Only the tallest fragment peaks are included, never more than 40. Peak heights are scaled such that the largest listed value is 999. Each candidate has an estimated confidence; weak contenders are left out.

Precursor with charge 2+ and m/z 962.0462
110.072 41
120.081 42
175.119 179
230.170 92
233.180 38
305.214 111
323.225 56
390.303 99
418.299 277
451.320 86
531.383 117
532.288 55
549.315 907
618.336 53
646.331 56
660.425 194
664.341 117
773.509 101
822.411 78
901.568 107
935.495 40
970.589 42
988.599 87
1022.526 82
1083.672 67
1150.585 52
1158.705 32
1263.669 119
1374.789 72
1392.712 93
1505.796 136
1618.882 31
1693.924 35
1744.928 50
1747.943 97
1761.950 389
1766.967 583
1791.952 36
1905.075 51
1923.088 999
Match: (+304.21)-LLELQSIGTN(+0.98)NFLR
Estimated confidence: 99%
PTMs: a TMTpro tag on the N-terminus and deamidation on N10 | Cleavages seen: 11 of 13 | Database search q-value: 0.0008 | Residues the ladder does not order: N11-L13
Peak assignments: 120.081 [immonium F]; 175.119 [y1]; 305.214 [cleaved tag]; 390.303 [a1]; 418.299 [b1]; 531.383 [b2]; 532.288 [y4-NH3]; 549.315 [y4]; 660.425 [b3]; 664.341 [y5]; 773.509 [b4]; 822.411 [y7]; 901.568 [b5]; 935.495 [y8]; 970.589 [b6-H2O]; 988.599 [b6]; 1022.526 [y9]; 1083.672 [b7-H2O]; 1150.585 [y10]; 1158.705 [b8]; 1263.669 [y11]; 1374.789 [b10]; 1392.712 [y12]; 1505.796 [y13]; 1923.088 [parent]

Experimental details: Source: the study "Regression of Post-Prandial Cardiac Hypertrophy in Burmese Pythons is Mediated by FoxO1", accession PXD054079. The sample originates from Python bivittatus. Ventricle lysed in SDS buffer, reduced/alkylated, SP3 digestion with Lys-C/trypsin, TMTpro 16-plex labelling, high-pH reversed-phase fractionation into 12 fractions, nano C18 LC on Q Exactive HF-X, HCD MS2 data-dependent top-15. The sample: material: heart ventricle tissue; mixed: pooled feeding timepoints (TMT multiplex). Digestion protease: trypsin. The measurements were made on Q Exactive HF-X. Charge deconvolution was applied to those fragments whose charge was readable.